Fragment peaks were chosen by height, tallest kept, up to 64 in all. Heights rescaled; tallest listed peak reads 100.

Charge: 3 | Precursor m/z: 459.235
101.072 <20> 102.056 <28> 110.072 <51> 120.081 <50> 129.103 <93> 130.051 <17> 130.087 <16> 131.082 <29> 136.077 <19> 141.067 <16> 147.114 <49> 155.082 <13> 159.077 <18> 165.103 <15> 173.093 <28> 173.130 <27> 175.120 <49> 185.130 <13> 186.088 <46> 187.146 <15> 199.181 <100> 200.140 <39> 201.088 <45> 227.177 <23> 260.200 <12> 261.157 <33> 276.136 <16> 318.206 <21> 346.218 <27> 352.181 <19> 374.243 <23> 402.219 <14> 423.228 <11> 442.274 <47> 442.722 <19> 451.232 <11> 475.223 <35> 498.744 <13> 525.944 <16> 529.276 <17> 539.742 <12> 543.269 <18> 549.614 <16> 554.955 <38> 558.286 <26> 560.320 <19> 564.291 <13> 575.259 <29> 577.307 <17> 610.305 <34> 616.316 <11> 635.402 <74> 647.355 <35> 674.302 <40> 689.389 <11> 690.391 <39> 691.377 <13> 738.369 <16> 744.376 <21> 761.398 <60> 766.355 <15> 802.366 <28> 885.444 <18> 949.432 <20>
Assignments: [(175.120, "y1+ +R"), (674.302, "y5+"), (802.366, "y6+ +Q"), (949.432, "y7+ +F"), (475.223, "y7++"), (539.742, "y8++ +E"), (575.259, "y9++ +A"), (227.177, "b2+ +II"), (610.305, "y5-CH4SO+"), (738.369, "y6-CH4SO+"), (199.181, "a2+"), (101.072, "Imm-Q"), (102.056, "Imm-E"), (110.072, "Imm-H"), (120.081, "Imm-F")]
Hits:
  IIAEFQSM[Oxidation]QHR 0.99
Theoretical neutral mass: 1374.6714 Da; Share of listed intensity explained: 30%; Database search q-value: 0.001; Taxon: Acididesulfobacillus acetoxydans; Observed mass: 1374.683 Da

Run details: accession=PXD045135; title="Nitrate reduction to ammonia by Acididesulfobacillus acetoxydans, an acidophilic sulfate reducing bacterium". Origin (species): Acididesulfobacillus acetoxydans. Experimental condition: strain: DSM 29876; material: cells; medium: anoxic basal medium with glycerol and yeast extract; time: mid-exponential phase; treatment: nitrate as electron acceptor (20 mM nitrate). Protease: trypsin. These are HCD spectra acquired on Orbitrap Exploris 480.